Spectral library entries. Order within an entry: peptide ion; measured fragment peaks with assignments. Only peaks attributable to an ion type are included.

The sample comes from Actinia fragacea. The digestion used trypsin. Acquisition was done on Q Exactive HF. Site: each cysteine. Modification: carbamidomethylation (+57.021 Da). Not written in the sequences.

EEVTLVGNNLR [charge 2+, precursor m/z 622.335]
  102.055(0.258) = a(1)
  175.118(0.340) = y(1)
  231.096(0.233) = a(2)
  241.081(0.159) = b(2)-H2O
  259.091(0.512) = b(2)
  340.148(0.172) = b(3)-H2O
  441.196(0.254) = b(4)-H2O
  573.306(1.000) = y(5)
  672.376(0.916) = y(6)
  785.458(0.461) = y(7)
  886.504(0.756) = y(8)
  985.567(0.274) = y(9)
Certainty: 0.99

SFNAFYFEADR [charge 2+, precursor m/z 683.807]
  120.080(1.000) = imm. F
  136.075(0.240) = imm. Y
  175.118(0.423) = y(1)
  207.112(0.698) = a(2)
  235.107(0.245) = b(2)
  349.149(0.193) = b(3)
  637.290(0.346) = y(5)
  800.355(0.650) = y(6)
  947.420(0.607) = y(7)
  1018.457(0.329) = y(8)
  1132.496(0.228) = y(9)
Certainty: 0.99